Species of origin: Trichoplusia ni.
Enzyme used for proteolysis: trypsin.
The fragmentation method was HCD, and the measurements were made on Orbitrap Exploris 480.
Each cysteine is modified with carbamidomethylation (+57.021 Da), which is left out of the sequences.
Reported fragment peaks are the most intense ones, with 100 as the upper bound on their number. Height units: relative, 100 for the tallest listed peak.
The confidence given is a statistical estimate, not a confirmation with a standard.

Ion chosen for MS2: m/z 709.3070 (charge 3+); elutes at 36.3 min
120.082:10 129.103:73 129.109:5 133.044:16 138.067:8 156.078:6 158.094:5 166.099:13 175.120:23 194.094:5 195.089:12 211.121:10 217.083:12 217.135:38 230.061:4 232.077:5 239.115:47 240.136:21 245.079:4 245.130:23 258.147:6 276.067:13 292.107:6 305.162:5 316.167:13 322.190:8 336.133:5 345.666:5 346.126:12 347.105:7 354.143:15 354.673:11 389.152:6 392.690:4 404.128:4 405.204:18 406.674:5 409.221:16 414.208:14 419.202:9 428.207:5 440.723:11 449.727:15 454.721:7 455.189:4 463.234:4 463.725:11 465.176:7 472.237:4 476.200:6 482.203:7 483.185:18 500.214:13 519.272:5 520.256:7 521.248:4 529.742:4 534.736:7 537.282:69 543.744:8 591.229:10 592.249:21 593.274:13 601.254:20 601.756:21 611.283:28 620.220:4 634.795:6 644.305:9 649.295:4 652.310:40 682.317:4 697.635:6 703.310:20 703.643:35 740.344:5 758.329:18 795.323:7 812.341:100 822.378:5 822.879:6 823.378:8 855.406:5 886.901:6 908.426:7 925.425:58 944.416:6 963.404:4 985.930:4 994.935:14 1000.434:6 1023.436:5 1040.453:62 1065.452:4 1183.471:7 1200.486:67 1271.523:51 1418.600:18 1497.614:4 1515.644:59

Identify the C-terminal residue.
R, that is, arginine.

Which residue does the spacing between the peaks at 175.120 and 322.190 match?
A difference of 147.070 is observed; it matches phenylalanine (F), residue mass 147.068.

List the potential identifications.
HTDEKPFACDLCDQSFR
Assignment confidence: almost certain
Runners-up: none close

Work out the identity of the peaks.
120.082 (Imm-F); 133.044 (Imm-C(cam)); 158.094 (y1-NH3); 175.120 (y1); 211.121 (a2); 217.083 (int. TD); 217.135 (int. PF-CO); 232.077 (int. AC); 239.115 (b2); 240.136 (int. EK-H2O); 245.079 (int. DE); 245.130 (int. PF); 258.147 (int. EK); 276.067 (int. CD); 305.162 (y2-NH3); 316.167 (int. PFA); 322.190 (y2); 336.133 (b3-H2O); 345.666 (b6-H2O²⁺); 346.126 (int. TDE); 347.105 (int. ACD); 354.143 (b3); 354.673 (b6²⁺); 389.152 (int. CDL); 404.128 (int. CDQ); 406.674 (y6²⁺); 409.221 (y3); 419.202 (b7-H2O²⁺); 428.207 (b7²⁺); 454.721 (b8-H2O²⁺); 455.189 (a4); 463.725 (b8²⁺); 465.176 (b4-H2O); 476.200 (int. PFAC); 483.185 (b4); 519.272 (y4-H2O); 520.256 (y4-NH3); 534.736 (b9-H2O²⁺); 537.282 (y4); 543.744 (b9²⁺); 591.229 (int. PFACD); 592.249 (b10-H2O²⁺); 593.274 (b5-H2O); 601.254 (b10²⁺); 601.756 (b10²⁺ isotope); 611.283 (b5); 652.310 (y5); 703.310 (prec-H2O³⁺); 703.643 (prec-NH3³⁺); 758.329 (y12²⁺); 795.323 (b13²⁺); 812.341 (y6); 822.378 (y13²⁺); 822.879 (y13²⁺ isotope); 823.378 (y13²⁺ 2nd isotope); 855.406 (b7); 886.901 (y14²⁺); 908.426 (b8-H2O); 925.425 (y7); 944.416 (y15²⁺); 985.930 (y16-H2O²⁺); 994.935 (y16²⁺); 1023.436 (y8-NH3); 1040.453 (y8); 1200.486 (y9); 1271.523 (y10); 1418.600 (y11); 1515.644 (y12)

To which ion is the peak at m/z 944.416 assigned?
The peak at m/z 944.416 belongs to y15²⁺, i.e. the last 15 residues (DEKPFACDLCDQSFR), charge 2+.

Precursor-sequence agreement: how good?
Theoretical m/z = 709.3071, thus error = -0.1 ppm.

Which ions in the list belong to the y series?
y1, y2, y3, y4, y5, y6, y7, y8, y9, y10, y11, y12, y13, y14, y15 and y16.